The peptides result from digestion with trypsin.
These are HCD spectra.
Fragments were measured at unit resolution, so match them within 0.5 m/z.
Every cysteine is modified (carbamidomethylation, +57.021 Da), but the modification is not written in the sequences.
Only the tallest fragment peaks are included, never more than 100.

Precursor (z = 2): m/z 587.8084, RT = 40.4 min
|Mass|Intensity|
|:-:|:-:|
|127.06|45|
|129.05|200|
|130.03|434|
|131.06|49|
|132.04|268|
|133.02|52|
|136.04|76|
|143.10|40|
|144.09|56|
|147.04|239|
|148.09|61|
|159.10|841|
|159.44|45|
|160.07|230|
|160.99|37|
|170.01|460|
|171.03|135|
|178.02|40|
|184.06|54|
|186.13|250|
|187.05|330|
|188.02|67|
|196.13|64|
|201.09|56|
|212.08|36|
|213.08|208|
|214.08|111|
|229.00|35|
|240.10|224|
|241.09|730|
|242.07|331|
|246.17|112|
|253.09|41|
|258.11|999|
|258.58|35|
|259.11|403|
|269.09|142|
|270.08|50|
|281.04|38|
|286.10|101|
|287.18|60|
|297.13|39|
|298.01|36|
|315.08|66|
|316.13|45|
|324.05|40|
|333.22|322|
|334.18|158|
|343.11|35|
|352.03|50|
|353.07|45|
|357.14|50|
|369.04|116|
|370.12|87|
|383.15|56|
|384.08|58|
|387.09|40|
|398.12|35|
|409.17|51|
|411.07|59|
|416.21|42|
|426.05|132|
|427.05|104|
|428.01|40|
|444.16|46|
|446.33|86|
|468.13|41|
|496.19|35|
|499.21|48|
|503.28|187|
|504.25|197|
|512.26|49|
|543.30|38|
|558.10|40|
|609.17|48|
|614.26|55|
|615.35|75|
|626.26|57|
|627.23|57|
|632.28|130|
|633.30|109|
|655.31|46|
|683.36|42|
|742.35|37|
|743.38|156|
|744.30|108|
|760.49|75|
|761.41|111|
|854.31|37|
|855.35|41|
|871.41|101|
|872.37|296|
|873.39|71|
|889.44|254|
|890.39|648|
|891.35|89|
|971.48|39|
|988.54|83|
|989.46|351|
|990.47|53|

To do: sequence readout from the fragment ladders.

The 2+ precursor at m/z 587.8084 corresponds to a neutral mass of 1173.602 Da.

The y series is read from the C-terminus and starts from water plus a proton (19.018):
y1 147.04: +128.02 = K/Q
y2 246.17: +99.13 = V
y3 333.22: +87.05 = S
y4 446.33: +113.11 = L/I
y5 503.28: +56.95 = G
y6 632.28: +129.00 = E
y7 760.49: +128.21 = K/Q
y8 889.44: +128.95 = E
y9 988.54: +99.10 = V
Interval from the last y ion to the full peptide (MH+): 186.07 = W

Reading the b ions from the N-terminus, with a proton (1.007) as the start:
b2 286.10: +285.09 = a gap that may be E + R, or V + W (this step gives no order)
b4 543.30: +257.20 = a gap that may be A + W, or C(+57.02) + P, or E + K/Q, or R + T (this step gives no order)

matched_peptide = WVEQEGISVK; calculated_mass = 1173.603 Da. The ladders do not distinguish L from I or K from Q.

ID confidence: confident
Identified fragments: 147.04: y(1) | 246.17: y(2) | 333.22: y(3) | 446.33: y(4) | 503.28: y(5) | 632.28: y(6) | 760.49: y(7) | 889.44: y(8) | 988.54: y(9) | 286.10: b(2) | 543.30: b(4) | 129.05: y(1)-H2O | 130.03: y(1)-NH3 | 614.26: y(6)-H2O | 615.35: y(6)-NH3 | 742.35: y(7)-H2O | 743.38: y(7)-NH3 | 871.41: y(8)-H2O | 872.37: y(8)-NH3 | 971.48: y(9)-NH3 | 655.31: b(5)-NH3 | 258.11: a(2) | 387.09: a(3) | 873.39: y(8)-NH3 13C